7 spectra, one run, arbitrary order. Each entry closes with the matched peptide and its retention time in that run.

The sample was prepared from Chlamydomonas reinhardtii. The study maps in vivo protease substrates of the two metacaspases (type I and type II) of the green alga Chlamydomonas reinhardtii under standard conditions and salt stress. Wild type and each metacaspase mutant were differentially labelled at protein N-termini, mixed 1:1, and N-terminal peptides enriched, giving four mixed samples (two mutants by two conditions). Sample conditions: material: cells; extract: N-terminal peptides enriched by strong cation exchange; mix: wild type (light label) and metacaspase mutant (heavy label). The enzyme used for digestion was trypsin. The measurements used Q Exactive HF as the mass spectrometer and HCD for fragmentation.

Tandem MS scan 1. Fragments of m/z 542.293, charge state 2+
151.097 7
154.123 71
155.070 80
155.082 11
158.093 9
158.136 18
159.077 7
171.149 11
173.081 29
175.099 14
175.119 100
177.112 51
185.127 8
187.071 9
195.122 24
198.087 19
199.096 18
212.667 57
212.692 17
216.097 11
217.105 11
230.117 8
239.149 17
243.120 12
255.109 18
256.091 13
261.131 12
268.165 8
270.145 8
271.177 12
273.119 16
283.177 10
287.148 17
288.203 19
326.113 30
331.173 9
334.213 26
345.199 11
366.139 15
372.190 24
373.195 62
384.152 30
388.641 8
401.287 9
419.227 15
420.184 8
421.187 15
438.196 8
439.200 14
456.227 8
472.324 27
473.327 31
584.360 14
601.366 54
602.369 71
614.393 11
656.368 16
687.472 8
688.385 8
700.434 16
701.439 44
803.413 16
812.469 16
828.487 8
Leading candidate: (-17.03)-QGSQVEALIR - secure, 99%
Peak labels:
| m/z | ion |
|---|---|
| 175.119 | y1 |
| 601.366 | y5 |
| 384.152 | b4 |
| 472.324 | y4 |
| 288.203 | y2 |
| 255.109 | int(GSQ-H2O) |
| 700.434 | y6 |
| 273.119 | int(GSQ) |
| 366.139 | b4-H2O |
| 256.091 | b3 |
| 271.177 | y2-NH3 |
| 158.093 | y1-NH3 |
| 401.287 | y3 |
| 828.487 | y7 |
Elution time: 114.4 minutes

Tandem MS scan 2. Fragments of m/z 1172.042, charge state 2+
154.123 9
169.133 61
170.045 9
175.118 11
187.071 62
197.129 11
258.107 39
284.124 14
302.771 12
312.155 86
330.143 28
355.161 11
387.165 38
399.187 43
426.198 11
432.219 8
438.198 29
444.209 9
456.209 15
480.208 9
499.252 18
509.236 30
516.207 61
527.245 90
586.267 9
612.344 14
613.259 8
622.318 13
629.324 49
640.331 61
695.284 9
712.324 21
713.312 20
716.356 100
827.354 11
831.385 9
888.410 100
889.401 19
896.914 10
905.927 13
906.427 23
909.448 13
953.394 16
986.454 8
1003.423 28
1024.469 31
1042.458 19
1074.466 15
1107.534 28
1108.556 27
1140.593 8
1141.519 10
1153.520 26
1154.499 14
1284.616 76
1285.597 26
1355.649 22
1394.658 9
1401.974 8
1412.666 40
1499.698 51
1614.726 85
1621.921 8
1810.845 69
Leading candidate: QFAGEPVDSGALPADGDSPRLDE - secure, 99%
Peak labels:
| m/z | ion |
|---|---|
| 716.356 | y6 |
| 888.410 | y8 |
| 527.245 | int(PVDSGA) |
| 312.155 | int(PVD) |
| 1614.726 | y16 |
| 1284.616 | y12 |
| 1810.845 | y18 |
| 187.071 | int(GE) |
| 516.207 | b5-NH3 |
| 169.133 | int(PV-CO) |
| 1499.698 | y15 |
| 629.324 | y5 |
| 399.187 | int(PVDS) |
| 1412.666 | y14 |
| 258.107 | int(AGE) |
| 387.165 | b4-NH3 |
| 1003.423 | y9 |
| 330.143 | b3-NH3 |
| 1153.520 | y11-H2O |
| 906.427 | y18^2 M+1 |
| 1355.649 | y13 |
| 712.324 | b7-NH3 |
| 1042.458 | b11-NH3 |
| 456.209 | int(PVDSG) |
| 1074.466 | y10 |
| 284.124 | int(GEP) |
| 1154.499 | y11-NH3 |
| 905.927 | y18^2 |
| 355.161 | int(AGEP) |
| 827.354 | b8-NH3 |
| 197.129 | int(PV) |
| 896.914 | y18-H2O^2 |
| 586.267 | y11^2 |
| 1394.658 | y14-H2O |
| 831.385 | y7 |
| 613.259 | b6-NH3 |
Elution time: 133.7 minutes

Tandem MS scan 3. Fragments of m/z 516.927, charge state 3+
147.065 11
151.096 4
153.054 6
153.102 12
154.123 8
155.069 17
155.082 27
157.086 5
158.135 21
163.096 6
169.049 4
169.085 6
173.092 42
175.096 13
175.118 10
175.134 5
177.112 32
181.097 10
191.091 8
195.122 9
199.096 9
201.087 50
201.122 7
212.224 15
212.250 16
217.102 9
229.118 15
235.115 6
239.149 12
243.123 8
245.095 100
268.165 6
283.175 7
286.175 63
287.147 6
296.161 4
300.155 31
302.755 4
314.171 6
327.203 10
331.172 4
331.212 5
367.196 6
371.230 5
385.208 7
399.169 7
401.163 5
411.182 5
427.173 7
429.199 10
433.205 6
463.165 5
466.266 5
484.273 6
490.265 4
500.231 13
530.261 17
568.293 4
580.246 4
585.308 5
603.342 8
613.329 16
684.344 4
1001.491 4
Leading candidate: AEVEALATSFPM(+15.99)PGL - secure, 99%
Peak labels:
| m/z | ion |
|---|---|
| 286.175 | y3 |
| 201.087 | b2 |
| 173.092 | a2 |
| 300.155 | b3 |
| 530.261 | y5 |
| 613.329 | b6 |
| 500.231 | b5 |
| 429.199 | b4 |
| 399.169 | int(PM(+15.99)PG) |
| 385.208 | int(EALA) |
| 314.171 | int(EAL) |
| 433.205 | y4 |
| 268.165 | y3-H2O |
| 411.182 | b4-H2O |
| 466.266 | y5-CH4SO |
| 684.344 | b7 |
| 1001.491 | b10-H2O |
| 296.161 | int(EAL-H2O) |
Elution time: 158.1 minutes

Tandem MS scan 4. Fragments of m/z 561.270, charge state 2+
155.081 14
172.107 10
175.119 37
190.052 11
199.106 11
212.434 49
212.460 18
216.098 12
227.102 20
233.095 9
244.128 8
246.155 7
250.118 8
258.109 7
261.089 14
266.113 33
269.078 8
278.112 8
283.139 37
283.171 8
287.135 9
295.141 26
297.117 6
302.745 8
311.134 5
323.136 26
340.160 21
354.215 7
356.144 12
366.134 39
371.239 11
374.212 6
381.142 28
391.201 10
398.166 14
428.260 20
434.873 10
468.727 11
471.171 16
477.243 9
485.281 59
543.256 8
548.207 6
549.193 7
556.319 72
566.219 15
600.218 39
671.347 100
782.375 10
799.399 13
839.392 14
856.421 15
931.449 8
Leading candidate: (-17.03)-QGPGQDAGGPVR - secure, 99%
Peak labels:
| m/z | ion |
|---|---|
| 671.347 | y7 |
| 556.319 | y6 |
| 485.281 | y5 |
| 283.139 | int(PGQ) |
| 175.119 | y1 |
| 266.113 | b3 |
| 323.136 | b4 |
| 295.141 | a4 |
| 340.160 | int(GPGQ) |
| 428.260 | y4 |
| 566.219 | b6 |
| 856.421 | y9 |
| 398.166 | int(PGQD) |
| 155.081 | int(GP) |
| 839.392 | y9-NH3 |
| 799.399 | y8 |
| 468.727 | y10-NH3^2 |
| 371.239 | y3 |
| 391.201 | y8-H2O^2 |
| 782.375 | y8-NH3 |
| 477.243 | y10^2 |
| 354.215 | y3-NH3 |
| 549.193 | b6-NH3 |
| 548.207 | b6-H2O |
Elution time: 43.7 minutes

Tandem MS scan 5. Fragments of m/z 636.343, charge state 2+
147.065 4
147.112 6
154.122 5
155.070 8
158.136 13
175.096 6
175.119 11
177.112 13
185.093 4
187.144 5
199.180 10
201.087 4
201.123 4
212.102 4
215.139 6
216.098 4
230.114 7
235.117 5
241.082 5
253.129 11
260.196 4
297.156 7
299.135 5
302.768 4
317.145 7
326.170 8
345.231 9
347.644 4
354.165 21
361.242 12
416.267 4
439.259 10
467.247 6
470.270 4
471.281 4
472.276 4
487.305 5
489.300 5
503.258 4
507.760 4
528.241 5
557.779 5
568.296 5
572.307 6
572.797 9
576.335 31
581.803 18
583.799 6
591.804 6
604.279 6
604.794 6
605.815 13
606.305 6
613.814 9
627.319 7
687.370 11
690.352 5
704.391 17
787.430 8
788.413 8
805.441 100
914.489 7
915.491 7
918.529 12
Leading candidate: (-17.03)-QELITQSQTLK - secure, 99%
Peak labels:
| m/z | ion |
|---|---|
| 805.441 | y7 |
| 576.335 | y5 |
| 354.165 | b3 |
| 704.391 | y6 |
| 918.529 | y8 |
| 361.242 | y3 |
| 687.370 | y6-NH3 |
| 787.430 | y7-H2O |
| 326.170 | a3 |
| 788.413 | y7-NH3 |
| 317.145 | int(TQS) |
| 230.114 | int(TQ) |
| 215.139 | int(IT) |
| 147.112 | y1 |
| 467.247 | b4 |
| 489.300 | y4 |
| 568.296 | b5 |
| 187.144 | int(IT-CO) |
| 299.135 | int(TQS-H2O) |
| 241.082 | b2 |
| 260.196 | y2 |
| 216.098 | int(QS) |
| 212.102 | int(TQ-H2O) |
| 472.276 | y4-NH3 |
Elution time: 100.2 minutes

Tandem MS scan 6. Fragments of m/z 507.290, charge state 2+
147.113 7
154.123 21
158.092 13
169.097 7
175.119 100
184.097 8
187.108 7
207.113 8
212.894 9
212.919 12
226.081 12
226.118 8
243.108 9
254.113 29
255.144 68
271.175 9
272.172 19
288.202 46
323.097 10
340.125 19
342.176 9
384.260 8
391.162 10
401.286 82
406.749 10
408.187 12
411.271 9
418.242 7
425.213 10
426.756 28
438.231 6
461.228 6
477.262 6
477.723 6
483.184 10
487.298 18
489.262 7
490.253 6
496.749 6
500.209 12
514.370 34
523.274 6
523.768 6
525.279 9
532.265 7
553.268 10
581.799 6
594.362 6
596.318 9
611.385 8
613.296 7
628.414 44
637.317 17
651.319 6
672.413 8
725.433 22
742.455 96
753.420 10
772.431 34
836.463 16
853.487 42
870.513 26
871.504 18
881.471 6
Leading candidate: (+42.01)-TQNNILIR - secure, 99%
Peak labels:
| m/z | ion |
|---|---|
| 175.119 | y1 |
| 742.455 | y6 |
| 401.286 | y3 |
| 288.202 | y2 |
| 628.414 | y5 |
| 853.487 | y7-NH3 |
| 514.370 | y4 |
| 254.113 | b2-H2O |
| 870.513 | y7 |
| 725.433 | y6-NH3 |
| 158.092 | y1-NH3 |
| 500.209 | b4 |
| 483.184 | b4-NH3 |
| 271.175 | y2-NH3 |
| 342.176 | int(NNI) |
| 243.108 | int(QN) |
| 611.385 | y5-NH3 |
| 384.260 | y3-NH3 |
| 613.296 | b5 |
Elution time: 94.2 minutes

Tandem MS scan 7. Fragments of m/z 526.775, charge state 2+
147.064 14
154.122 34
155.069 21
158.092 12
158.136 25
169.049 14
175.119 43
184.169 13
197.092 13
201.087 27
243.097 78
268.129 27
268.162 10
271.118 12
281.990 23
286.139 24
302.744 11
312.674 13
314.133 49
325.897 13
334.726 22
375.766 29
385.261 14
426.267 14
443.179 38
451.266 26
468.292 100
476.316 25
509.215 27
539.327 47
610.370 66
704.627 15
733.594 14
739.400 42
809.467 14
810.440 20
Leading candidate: (+42.01)-AEAEAAPPVR - secure, 99%
Peak labels:
| m/z | ion |
|---|---|
| 468.292 | y4 |
| 243.097 | b2 |
| 610.370 | y6 |
| 314.133 | b3 |
| 539.327 | y5 |
| 175.119 | y1 |
| 739.400 | y7 |
| 443.179 | b4 |
| 201.087 | int(EA) |
| 451.266 | y4-NH3 |
| 286.139 | a3 |
| 810.440 | y8 |
| 158.092 | y1-NH3 |
Elution time: 63.2 minutes